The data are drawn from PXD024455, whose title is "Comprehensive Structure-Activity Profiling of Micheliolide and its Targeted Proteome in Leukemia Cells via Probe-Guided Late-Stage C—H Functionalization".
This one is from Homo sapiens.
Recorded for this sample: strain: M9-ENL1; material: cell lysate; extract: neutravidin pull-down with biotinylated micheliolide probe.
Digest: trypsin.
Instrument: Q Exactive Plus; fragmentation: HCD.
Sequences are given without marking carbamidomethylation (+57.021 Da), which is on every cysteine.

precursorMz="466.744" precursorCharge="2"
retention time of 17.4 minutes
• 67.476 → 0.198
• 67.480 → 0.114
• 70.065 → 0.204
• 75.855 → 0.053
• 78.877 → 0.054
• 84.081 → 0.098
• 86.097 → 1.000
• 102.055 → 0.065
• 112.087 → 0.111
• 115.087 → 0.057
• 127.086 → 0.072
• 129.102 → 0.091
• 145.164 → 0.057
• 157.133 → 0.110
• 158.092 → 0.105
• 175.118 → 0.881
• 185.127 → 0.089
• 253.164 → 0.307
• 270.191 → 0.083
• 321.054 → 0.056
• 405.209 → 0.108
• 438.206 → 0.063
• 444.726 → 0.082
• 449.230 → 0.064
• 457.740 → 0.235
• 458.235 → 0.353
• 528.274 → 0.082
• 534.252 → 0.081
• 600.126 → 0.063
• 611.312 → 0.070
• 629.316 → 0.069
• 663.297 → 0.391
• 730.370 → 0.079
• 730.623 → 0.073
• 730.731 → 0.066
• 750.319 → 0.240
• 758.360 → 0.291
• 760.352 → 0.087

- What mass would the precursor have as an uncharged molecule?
  931.473 Da, obtained as 2 × (m/z − 1.00728).

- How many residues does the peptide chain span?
  Its length is 7 residues.

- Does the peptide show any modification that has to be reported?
  No, none to report.

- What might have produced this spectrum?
  LREETER
Assignment confidence: 98%

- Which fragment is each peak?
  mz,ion
86.097,imm(L/I)
102.055,imm(E)
112.087,imm(R-NH3)
158.092,y1-NH3
175.118,y1
253.164,b2-NH3
270.191,b2
405.209,y3
457.740,precursor-H2O++
458.235,precursor-NH3++
528.274,b4
534.252,y4
611.312,b5-H2O
629.316,b5
663.297,y5
730.370,a6
758.360,b6

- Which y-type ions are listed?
  y1, y3, y4 and y5.

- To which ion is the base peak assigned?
  The peak at m/z 86.097 is imm(L/I): the immonium ion of leucine or isoleucine.

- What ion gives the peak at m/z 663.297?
  m/z 663.297 is assigned as y5, that is, the last 5 residues (EETER), charge 1+.